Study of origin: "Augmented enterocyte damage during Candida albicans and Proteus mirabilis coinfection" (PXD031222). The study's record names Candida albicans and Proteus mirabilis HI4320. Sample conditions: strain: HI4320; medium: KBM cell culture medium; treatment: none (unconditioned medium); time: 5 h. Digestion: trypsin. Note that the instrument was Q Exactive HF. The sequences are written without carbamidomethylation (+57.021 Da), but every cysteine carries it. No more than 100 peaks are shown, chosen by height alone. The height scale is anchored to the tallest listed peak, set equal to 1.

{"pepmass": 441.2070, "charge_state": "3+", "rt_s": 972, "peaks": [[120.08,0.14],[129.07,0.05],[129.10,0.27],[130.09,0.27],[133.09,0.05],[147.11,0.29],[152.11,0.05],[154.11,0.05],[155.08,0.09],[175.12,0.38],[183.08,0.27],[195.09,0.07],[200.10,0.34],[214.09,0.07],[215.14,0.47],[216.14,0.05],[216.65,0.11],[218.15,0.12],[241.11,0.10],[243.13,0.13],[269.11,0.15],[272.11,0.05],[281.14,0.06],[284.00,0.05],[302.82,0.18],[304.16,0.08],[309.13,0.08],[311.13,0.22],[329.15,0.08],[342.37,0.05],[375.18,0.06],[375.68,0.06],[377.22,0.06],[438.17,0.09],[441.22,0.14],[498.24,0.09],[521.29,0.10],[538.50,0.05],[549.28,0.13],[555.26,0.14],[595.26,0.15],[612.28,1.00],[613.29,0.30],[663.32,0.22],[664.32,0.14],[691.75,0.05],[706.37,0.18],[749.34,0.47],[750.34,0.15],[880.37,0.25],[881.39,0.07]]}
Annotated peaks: 175.12 y1 +R, 304.16 y2 +E, 498.24 y4 +GH, 555.26 y5 +G, 612.28 y6 +G, 749.34 y7 +H, 375.18 y7²⁺, 243.13 b2 +LE, 881.39 b9, 241.11 y4-NH3²⁺, 595.26 y6-NH3, 215.14 a2, 195.09 int(HG), 200.10 int(AQ), 269.11 int(MH), 309.13 int(HGGG), 311.13 int(EAQ-H2O), 329.15 int(EAQ), 216.14 a2+i, 375.68 y7²⁺+i, 613.29 y6+i, 750.34 y7+i
Matches:
- LEAQMHGGGHER (confidence 99%)
Modified residues: none; Molecular formula: C53H84N20O18S; Calculated mass: 1320.5993 Da; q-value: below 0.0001; Measured neutral mass: 1320.599 Da; Residues the ladder does not order: L1-E2, A3-M5